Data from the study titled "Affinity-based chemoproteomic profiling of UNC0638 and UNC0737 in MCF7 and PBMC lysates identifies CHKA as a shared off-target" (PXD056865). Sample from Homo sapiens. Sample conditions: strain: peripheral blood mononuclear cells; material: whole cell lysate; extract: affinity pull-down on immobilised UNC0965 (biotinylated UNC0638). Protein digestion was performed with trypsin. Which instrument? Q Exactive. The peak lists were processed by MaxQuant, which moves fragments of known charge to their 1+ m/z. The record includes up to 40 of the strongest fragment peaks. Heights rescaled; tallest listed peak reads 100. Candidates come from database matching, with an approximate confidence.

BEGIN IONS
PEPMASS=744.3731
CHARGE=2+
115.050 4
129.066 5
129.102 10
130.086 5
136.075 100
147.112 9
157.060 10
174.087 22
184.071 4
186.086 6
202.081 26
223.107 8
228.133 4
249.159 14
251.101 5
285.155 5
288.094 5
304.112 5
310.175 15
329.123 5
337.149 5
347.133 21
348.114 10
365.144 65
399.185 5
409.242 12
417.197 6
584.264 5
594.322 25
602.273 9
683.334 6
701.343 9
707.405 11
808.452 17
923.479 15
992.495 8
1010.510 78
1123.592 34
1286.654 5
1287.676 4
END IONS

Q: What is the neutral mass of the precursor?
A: Subtract 1.00728 from the m/z and multiply the result by 2: 1486.732 Da.

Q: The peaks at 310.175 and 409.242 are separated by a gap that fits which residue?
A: The spacing of 99.067 matches valine (V), whose residue mass is 99.068.

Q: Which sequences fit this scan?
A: NSYISDTLGQVYK
ID confidence: secure

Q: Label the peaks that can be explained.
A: {"y1": 147.11, "y2": 310.18, "y3": 409.24, "y5": 594.32, "y6": 707.41, "y7": 808.45, "y8": 923.48, "y9": 1010.51, "y10": 1123.59, "y11": 1286.65, "b2": 202.08, "b3": 365.14, "y1-H2O": 129.10, "y1-NH3": 130.09, "y9-H2O": 992.50, "b2-H2O": 184.07, "b3-H2O": 347.13, "b3-NH3": 348.11, "a2": 174.09, "a3": 337.15, "internal-GQ": 186.09, "internal-SY-CO": 223.11, "internal-QV": 228.13, "internal-SY": 251.10, "internal-GQV": 285.16, "internal-SDT": 304.11, "internal-ISDT": 417.20, "imm(Y)": 136.08}

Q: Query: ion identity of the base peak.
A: m/z 136.075 is due to imm(Y), that is, the immonium ion of tyrosine.